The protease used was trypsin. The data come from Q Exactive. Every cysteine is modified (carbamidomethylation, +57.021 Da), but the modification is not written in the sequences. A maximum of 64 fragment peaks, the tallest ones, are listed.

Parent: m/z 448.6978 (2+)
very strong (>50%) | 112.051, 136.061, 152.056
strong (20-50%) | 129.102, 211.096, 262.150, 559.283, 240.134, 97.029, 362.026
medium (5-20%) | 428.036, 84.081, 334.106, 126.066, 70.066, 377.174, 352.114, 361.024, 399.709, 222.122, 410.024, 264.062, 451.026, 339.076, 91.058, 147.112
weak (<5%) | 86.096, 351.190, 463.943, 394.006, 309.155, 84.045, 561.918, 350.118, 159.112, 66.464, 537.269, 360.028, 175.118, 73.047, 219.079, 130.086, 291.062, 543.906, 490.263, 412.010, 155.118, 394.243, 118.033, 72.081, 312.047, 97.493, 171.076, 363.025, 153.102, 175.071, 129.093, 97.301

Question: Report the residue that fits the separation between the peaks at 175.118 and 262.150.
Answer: Observed difference: 87.032. Matching residue: serine (S). Residue mass: 87.032.

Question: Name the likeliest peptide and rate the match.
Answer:
  [-17.0265]-QKS[+79.9663]IDSR: 0.99

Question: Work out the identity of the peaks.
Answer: 262.150 y2; 559.283 y5-H3PO4; 240.134 b2; 84.081 immonium K-NH3; 377.174 y3; 399.709 parent-H3PO4 2+; 222.122 b2-H2O; 86.096 immonium L/I; 309.155 b3-H3PO4; 84.045 a1; 537.269 b5-H3PO4; 175.118 y1; 490.263 y4

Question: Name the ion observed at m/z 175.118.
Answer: Identity of m/z 175.118: y1 - the last residue (R), charge 1+.